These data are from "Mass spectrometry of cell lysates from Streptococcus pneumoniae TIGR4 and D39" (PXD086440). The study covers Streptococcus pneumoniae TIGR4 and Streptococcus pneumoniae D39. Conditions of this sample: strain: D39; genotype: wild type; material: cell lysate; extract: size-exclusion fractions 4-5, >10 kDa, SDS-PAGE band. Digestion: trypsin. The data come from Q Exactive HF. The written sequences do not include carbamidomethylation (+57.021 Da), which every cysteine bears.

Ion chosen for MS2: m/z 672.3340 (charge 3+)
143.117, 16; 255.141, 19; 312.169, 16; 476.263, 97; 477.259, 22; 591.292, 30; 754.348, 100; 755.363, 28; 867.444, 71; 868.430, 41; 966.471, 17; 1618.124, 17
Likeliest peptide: ETNKPYSGTAVIYDFGPR
Reliability: 60%
Peak labels: 255.141 (y2-NH3); 312.169 (y3-NH3); 476.263 (y4); 591.292 (y5); 754.348 (y6); 867.444 (y7)